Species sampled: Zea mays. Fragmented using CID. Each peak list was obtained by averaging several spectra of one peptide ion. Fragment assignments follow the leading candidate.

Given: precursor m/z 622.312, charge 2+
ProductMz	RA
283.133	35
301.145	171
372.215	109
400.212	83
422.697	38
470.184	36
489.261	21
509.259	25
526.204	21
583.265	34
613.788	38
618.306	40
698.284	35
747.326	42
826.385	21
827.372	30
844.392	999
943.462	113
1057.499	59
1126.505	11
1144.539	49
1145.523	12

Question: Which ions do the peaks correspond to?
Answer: 844.392: y7 | 301.145: b3 | 943.462: y8 | 372.215: a4 | 400.212: b4 | 1057.499: y9 | 1144.539: y10 | 747.326: y6 | 618.306: y5 | 613.788: precursor-17(2+) | 422.697: y7(2+) | 470.184: internal PEEN | 283.133: b3-18 | 698.284: internal PEENID | 583.265: internal PEENI | 827.372: y7-17 | 826.385: y7-18 | 489.261: y4 | 1126.505: y10-18

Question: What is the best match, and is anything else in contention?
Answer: VSNVPEENIDK (prob. 99%)

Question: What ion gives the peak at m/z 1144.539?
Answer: mz=1144.539; ion=y10; description=the last 10 residues (SNVPEENIDK), charge 1+

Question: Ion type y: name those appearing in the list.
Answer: y4, y5, y6, y7, y8, y9 and y10.

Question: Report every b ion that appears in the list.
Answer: b3 and b4.